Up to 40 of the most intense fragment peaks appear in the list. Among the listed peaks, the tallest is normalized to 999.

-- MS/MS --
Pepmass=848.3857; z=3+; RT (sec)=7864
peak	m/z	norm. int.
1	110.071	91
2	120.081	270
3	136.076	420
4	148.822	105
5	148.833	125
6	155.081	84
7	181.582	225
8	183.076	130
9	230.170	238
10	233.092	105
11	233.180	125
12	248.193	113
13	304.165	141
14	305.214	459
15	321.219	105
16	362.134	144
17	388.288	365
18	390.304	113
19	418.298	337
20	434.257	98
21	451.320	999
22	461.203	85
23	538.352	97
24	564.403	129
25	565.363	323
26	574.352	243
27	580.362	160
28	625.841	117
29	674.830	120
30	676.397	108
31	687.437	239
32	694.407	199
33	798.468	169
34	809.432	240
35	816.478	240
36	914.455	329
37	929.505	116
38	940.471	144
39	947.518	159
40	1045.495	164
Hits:
- [+304.2071]-ISS[+79.9663]IEMVS[+79.9663]YEMDENK[+304.2071]: 0.50
- [+304.2071]-IS[+79.9663]SIEMVS[+79.9663]YEMDENK[+304.2071]: 0.20
- [+304.2071]-ISS[+79.9663]IEMVSY[+79.9663]EMDENK[+304.2071]: 0.15
- [+304.2071]-IS[+79.9663]SIEMVSY[+79.9663]EMDENK[+304.2071]: 0.10
From protein: glutamate--cysteine ligase (PF3D7_0918900, Q8I2W4)
Annotation (top candidate): y_1 +K[+304.2071] 451.320, y_2 +N 565.363, y_3 +E 694.407, y_4 +D 809.432, y_5 +M 940.471, b_1 +[+304.2071]-I 418.298, b_5 914.455, b_6 +M 1045.495, y_3-H2O 676.397, b_3-H3PO4 574.352, b_4-H3PO4 687.437, b_5-H3PO4 816.478, b_6-H3PO4 947.518, a_1 390.304, immonium Y 136.076, cleaved tag 305.214

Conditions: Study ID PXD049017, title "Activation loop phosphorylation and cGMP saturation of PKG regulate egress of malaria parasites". Sample: Plasmodium falciparum 3D7. Experimental condition: strain: 3D7; material: schizonts; treatment: compound 2 for 2 h then washout for 15 min; extract: phosphopeptides (SMOAC TiO2 and Fe-NTA), high pH reversed-phase fraction; tmt mix: PKG-GFP control, pkg T695A and pkg T695E lines (rapamycin treated), 3 biological x 2 technical replicates; fraction: 4. Protein digestion was performed with trypsin. Precursors were fragmented using HCD; instrument: Orbitrap Eclipse.